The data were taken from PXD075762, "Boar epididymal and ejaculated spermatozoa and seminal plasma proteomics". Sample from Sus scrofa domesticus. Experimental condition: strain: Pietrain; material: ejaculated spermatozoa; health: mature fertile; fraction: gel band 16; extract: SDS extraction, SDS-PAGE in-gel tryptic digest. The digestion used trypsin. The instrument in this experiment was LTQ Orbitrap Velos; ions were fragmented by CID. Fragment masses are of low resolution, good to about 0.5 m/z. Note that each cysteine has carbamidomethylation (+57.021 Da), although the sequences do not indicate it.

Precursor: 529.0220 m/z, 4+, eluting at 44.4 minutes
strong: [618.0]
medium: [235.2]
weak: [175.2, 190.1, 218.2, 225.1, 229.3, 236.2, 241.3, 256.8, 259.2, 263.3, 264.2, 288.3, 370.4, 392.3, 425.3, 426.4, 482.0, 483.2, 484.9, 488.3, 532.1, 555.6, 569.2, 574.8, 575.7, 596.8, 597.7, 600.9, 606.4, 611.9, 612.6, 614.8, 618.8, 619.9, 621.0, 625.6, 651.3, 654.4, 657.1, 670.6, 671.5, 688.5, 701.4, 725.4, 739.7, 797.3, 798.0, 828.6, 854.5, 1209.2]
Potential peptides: {"YVEEPRTQLEENISHLR": "99%"}
Modifications: none; Calculated monoisotopic mass: 2112.0600 Da; Intensity explained: 60%; Bond coverage: 5 of 16; From protein: MICOS complex subunit (APOO, A0A8D1MC70); Measured neutral mass: 2112.059 Da
Identified fragments: {"425.3": "y3+", "670.6": "y11++", "797.3": "y13++", "532.1": "y13+++", "574.8": "y14+++", "618.0": "y15+++", "263.3": "b2+", "235.2": "a2+"}